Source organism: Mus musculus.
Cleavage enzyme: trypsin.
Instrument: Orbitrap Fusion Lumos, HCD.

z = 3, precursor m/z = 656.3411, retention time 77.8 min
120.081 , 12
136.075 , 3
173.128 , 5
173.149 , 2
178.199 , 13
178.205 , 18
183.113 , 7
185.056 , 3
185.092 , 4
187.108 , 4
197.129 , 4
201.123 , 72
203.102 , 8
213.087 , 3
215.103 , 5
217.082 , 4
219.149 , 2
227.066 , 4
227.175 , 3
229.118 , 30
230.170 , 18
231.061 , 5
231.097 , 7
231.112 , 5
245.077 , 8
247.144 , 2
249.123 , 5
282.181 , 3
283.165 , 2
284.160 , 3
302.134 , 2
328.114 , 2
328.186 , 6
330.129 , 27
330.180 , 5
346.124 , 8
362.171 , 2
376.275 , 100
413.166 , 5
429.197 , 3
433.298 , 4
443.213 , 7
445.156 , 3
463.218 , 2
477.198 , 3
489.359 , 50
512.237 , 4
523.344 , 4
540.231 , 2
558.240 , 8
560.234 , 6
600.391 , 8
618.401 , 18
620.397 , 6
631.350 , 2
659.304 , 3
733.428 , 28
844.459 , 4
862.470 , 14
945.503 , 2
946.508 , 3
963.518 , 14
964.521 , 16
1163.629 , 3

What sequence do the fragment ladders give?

Since the precursor at m/z 656.3411 has charge 3+, its neutral mass is 1966.001 Da.

Starting from water plus a proton (19.018), the y series reads from the C-terminus:
y1 376.275: +357.257 = K(+229.16)
y2 489.359: +113.084 = L/I
y3 618.401: +129.042 = E
y4 733.428: +115.027 = D
y5 862.470: +129.042 = E
y6 963.518: +101.048 = T
y8 1163.629: +200.111 = perhaps L/I + S, or T + V (order unknown)
From the final y ion to the full peptide (MH+): 803.38 = a gap of unknown composition

From the N-terminus, the b series, with one proton (1.007) as its origin:
b2 229.118: +228.111 = perhaps D + L/I, or E + V, or M + P (order unknown)
b3 328.186: +99.068 = V
b4 443.213: +115.027 = D
b5 558.240: +115.027 = D

b 558.240 plus y 1163.629 differs from the neutral mass plus two protons by 246.15 = perhaps F + V (order unknown)

That gives [228.111]VDD[246.15][200.111]TEDELK[TMT6plex]; these steps do not settle the rest. Mass does not tell L from I, so L stands for either.

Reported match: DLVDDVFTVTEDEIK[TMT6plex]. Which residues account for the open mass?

- DL: calculated 228.111, observed 228.111
- VF: calculated 246.137, observed 246.15
- TV: calculated 200.116, observed 200.111
Calculated mass 1965.999 Da; observed 1966.001 Da.

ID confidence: 99%
Peak assignments: y1 at 376.275 | a2 at 201.123 | y2 at 489.359 | b2 at 229.118 | y4 at 733.428 | internal VDD at 330.129 | cleaved tag at 230.170 | y3 at 618.401 | y6 iso1 at 964.521 | y6 at 963.518 | y5 at 862.470 | immonium F at 120.081 | b5 at 558.240 | internal ED at 245.077 | internal TE-CO at 203.102 | internal TED at 346.124 | y3-H2O at 600.391 | b4 at 443.213 | internal TE at 231.097 | b3 at 328.186 | internal VD at 215.103 | internal FT-H2O at 231.112 | internal FT at 249.123 | internal DD at 231.061 | y5-H2O at 844.459 | internal ED-CO at 217.082 | internal VD-CO at 187.108 | internal ED-H2O at 227.066 | internal DDVF at 477.198 | y8 at 1163.629 | internal VDDV at 429.197 | internal TE-H2O at 213.087 | internal TED-H2O at 328.114 | y6-H2O at 945.503 | internal DVF at 362.171 | internal VF at 247.144 | b5-H2O at 540.231 | internal VF-CO at 219.149 | internal DVFT at 463.218